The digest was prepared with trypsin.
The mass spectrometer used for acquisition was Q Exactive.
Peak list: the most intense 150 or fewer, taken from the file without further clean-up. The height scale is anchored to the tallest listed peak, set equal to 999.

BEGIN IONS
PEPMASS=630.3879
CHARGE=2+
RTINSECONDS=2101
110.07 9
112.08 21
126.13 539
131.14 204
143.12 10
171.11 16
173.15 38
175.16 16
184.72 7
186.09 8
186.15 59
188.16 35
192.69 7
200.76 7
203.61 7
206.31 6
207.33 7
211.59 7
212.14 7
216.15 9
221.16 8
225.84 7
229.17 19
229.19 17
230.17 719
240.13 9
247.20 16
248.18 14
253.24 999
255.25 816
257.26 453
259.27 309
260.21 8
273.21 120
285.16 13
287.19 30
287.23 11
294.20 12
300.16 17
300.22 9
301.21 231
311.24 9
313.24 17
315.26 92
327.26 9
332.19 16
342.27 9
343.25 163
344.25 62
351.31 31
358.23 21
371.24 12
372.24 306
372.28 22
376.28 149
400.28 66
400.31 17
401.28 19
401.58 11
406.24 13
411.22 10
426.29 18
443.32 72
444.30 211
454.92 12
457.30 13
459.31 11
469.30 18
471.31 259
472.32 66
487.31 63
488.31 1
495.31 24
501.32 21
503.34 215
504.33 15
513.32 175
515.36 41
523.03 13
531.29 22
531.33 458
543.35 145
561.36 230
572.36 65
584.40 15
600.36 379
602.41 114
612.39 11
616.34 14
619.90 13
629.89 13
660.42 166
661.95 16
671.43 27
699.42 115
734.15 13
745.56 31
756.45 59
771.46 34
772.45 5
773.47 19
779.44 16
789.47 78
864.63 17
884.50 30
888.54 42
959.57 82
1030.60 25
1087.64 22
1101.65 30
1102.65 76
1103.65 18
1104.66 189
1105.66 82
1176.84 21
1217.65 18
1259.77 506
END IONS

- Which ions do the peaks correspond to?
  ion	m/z
y1	376.28
y2	504.33
y3	561.36
y4	660.42
y5	789.47
y6	888.54
y7	959.57
b1	301.21
b2	372.24
b3	471.31
b4	600.36
b5	699.42
b6	756.45
b7	884.50
y2-NH3	487.31
y5-H2O	771.46
a1	273.21
a2	344.25
a3	443.32
a4	572.36
a5	671.43
precursor	1259.77
int(VGQ)	285.16
int(AVE)	300.16
intact tag	230.17
reporter ion	126.13
reporter ion	131.14
b3 isotope	472.32
y2-NH3 isotope	488.31

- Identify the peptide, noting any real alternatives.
  (tmt)-AAVEVGQK(tmt)
Probability: 0.99
Next best: none

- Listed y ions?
  y1, y2, y3, y4, y5, y6 and y7.